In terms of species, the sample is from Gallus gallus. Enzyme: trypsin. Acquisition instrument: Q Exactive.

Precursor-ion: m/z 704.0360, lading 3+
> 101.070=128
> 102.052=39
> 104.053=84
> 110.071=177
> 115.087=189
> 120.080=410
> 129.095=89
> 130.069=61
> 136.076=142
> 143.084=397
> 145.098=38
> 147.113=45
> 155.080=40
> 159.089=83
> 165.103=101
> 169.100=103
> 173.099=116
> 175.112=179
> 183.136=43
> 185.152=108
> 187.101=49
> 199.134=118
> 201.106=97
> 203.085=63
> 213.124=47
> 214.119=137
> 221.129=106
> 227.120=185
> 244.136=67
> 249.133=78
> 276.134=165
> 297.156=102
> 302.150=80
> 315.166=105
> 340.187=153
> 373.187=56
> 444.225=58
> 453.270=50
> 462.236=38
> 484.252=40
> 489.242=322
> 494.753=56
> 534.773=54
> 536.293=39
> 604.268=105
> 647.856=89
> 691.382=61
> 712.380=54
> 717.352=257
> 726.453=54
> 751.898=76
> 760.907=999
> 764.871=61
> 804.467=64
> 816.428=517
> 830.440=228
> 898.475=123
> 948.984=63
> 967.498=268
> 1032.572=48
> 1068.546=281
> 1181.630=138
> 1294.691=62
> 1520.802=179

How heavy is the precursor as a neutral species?
Multiplying (m/z − 1.00728) by 3 gives a neutral mass of 2109.086 Da.

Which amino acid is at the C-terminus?
Arginine (R).

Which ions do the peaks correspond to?
ion	m/z
y5	489.242
y6 +D	604.268
y7 +L	717.352
y8 +I	830.440
y9 +H	967.498
y9^2+	484.252
y10 +T	1068.546
y10^2+	534.773
y11 +L	1181.630
y12^2+ +L	647.856
y13^2+ +E	712.380
y14 +P	1520.802
y14^2+	760.907
y16^2+ +FQ	898.475
b2 +AA	143.084
b3 +A	214.119
b4 +T	315.166
b5 +F	462.236
y14-H2O^2+	751.898
y15-NH3^2+	816.428
b4-H2O	297.156
b5-H2O	444.225
a2	115.087
FQ internal	276.134
PEL internal	340.187
FQP internal	373.187
PELL internal	453.270
PELLTH internal	691.382
Imm-Q	101.070
Imm-H	110.071
Imm-F	120.080

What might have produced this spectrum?
AAATFQPELLTHILDGGAER
ID confidence: 99%